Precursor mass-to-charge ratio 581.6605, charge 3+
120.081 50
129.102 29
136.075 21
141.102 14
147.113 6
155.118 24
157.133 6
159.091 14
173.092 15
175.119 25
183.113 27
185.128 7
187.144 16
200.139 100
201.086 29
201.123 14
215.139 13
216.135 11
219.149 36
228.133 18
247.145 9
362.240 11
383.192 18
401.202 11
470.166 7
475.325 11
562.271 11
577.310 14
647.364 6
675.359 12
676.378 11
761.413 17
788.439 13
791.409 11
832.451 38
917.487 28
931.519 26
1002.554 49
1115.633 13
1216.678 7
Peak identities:
147.113 y1
362.240 y3
475.325 y4
647.364 y6
761.413 y7
832.451 y8
931.519 y9
1002.554 y10
1115.633 y11
1216.678 y12
228.133 b2
129.102 y1-H2O
200.139 a2
401.202 internal AEVT
Sequences that fit:
#1 NIAEVTIAVANGDLSKK (0.99)
Modified residues: none
Elemental formula: C75H131N21O26
Error: +1.3 ppm
Matched intensity: 43%
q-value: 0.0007
Observed mass: 1741.960 Da
Residues whose order the peaks leave open: N1-I2, A3-V5, G12-D13, S15-K16

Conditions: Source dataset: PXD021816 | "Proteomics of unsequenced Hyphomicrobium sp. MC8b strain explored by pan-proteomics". Biological source: Hyphomicrobium sp. MC8b. Recorded for this sample: strain: MC8b; material: cells; medium: mineral minimal medium; time: exponential phase; genome: PRJEB40967. The protease here was trypsin. The instrument in this experiment was Q Exactive HF.